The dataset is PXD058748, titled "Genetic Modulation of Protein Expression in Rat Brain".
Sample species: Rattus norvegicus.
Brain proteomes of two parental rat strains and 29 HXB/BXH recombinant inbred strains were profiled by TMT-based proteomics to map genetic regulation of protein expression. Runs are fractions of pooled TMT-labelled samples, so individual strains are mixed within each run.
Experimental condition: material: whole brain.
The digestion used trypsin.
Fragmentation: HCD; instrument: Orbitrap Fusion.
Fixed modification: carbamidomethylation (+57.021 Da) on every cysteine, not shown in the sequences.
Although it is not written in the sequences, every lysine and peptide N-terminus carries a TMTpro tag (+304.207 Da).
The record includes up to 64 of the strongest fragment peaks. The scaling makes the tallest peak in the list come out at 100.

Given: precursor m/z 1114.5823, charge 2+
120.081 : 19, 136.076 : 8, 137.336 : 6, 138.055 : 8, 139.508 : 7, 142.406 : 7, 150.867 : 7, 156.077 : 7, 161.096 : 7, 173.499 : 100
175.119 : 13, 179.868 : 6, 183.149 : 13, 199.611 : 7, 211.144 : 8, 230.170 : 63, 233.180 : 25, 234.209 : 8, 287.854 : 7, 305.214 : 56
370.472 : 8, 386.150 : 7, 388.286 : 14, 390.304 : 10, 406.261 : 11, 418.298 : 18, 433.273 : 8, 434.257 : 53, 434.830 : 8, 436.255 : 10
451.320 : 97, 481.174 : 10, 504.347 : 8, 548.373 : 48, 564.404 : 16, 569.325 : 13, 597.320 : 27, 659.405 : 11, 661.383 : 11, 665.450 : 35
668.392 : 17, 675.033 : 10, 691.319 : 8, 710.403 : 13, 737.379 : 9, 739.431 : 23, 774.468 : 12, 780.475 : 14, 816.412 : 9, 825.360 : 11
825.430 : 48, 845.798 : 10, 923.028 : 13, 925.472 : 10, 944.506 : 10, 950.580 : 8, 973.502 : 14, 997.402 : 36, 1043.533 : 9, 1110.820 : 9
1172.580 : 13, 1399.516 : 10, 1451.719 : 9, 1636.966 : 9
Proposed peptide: EYLDFAEFEDTLK 99%
PTMs: only the fixed ones | Formula: C91[13C]14H156N16[15N]4O32 | Calculated mass: 2227.1546 Da | Intensity explained: 38% | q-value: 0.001 | Precursor neutral mass: 2227.150 Da
Assigned peaks: 120.081 -> imm(F), 136.076 -> imm(Y), 305.214 -> tag ion, 406.261 -> a1, 434.257 -> b1, 451.320 -> y1, 564.404 -> y2, 569.325 -> a2, 597.320 -> b2, 665.450 -> y3, 710.403 -> b3, 780.475 -> y4, 825.430 -> b4, 1043.533 -> b6, 1172.580 -> b7